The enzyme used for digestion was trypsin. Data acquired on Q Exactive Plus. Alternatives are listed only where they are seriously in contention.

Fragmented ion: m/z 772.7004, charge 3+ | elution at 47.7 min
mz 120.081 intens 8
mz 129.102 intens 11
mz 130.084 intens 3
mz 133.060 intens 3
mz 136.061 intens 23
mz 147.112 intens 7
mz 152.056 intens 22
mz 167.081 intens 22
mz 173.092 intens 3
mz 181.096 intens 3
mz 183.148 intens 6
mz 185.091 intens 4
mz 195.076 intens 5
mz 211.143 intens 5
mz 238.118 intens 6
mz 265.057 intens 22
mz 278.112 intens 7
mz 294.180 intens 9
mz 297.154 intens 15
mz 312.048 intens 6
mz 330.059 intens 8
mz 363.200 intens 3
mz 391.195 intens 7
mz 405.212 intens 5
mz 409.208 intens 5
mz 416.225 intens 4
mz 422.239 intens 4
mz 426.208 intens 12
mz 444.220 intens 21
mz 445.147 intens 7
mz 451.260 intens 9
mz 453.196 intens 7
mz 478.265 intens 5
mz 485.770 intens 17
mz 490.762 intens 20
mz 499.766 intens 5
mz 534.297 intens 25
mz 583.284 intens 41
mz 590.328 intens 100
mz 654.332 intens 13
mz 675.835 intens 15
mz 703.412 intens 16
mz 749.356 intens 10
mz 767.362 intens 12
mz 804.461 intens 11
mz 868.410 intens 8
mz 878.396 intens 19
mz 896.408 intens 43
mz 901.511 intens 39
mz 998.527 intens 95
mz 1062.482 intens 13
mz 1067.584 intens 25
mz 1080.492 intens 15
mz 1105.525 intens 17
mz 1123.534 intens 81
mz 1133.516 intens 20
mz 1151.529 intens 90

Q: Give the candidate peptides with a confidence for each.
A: EASRPPEEPSAPS[Phospho]PTLPAQFK (very high)

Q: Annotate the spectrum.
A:
y1 147.112
y2 294.180
y3 422.239
y5 590.328
y6 703.412
y7 804.461
y8 901.511
y8++ 451.260
y10++ 583.284
b4 444.220
b7 767.362
b8 896.408
b10 1080.492
b11 1151.529
y1-H2O 129.102
y1-NH3 130.084
y3-NH3 405.212
y9-H3PO4++ 485.770
y10-H3PO4 1067.584
y10-H3PO4++ 534.297
b4-H2O 426.208
b7-H2O 749.356
b8-H2O 878.396
b10-H2O 1062.482
b11-H2O 1133.516
a2 173.092
a4 416.225
a8 868.410
a11 1123.534
int(PS-H2O) 167.081
int(LP-CO) 183.148
int(PS) 185.091
int(LP) 211.143
int(PS[Phospho]) 265.057
int(PAQ) 297.154
int(PPEE) 453.196
imm(F) 120.081

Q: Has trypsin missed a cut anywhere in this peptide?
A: No.